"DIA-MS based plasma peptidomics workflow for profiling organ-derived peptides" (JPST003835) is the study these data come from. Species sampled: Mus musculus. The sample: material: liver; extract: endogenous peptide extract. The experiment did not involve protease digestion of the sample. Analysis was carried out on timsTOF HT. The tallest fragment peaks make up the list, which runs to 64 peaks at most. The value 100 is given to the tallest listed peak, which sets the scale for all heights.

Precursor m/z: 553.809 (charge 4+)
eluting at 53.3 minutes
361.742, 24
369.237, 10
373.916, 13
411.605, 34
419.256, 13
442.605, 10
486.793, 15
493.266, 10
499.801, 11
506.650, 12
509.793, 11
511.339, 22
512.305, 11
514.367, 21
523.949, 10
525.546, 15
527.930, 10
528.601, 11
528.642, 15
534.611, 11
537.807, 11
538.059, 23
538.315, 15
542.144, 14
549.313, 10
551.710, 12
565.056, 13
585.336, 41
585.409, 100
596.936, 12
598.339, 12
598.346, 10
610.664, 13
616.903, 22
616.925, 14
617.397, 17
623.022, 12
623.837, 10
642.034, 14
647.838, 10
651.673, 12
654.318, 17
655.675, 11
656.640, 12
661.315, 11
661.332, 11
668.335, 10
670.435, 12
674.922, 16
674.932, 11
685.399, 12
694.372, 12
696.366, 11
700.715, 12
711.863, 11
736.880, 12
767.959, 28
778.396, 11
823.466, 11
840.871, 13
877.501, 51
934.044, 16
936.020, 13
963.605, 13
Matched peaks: y4 at 514.37; y5 +A at 585.41; y6^2 +H at 361.74; y9 +GLA at 963.61; y10^3 +R at 373.92; y11^2 +I at 616.90; y11^3 at 411.61; y15^2 at 877.50; y15^3 at 585.34; y16^2 +L at 934.04; y16^3 at 623.02; b18^3 at 694.37; b13-18^2 at 736.88; precursor-64^4 at 537.81; precursor-18^4 at 549.31; precursor-64^4 iso1 at 538.06; precursor-64^4 iso2 at 538.32
Interpretation: PM[Oxidation]TLGYWDIRGLAHAIRLL, probability 0.99
Theoretical neutral mass: 2211.1987 Da | Observed mass: 2211.207 Da | Order not shown by the fragments: P1-T3, G5-D8, G11-A13, I16-L18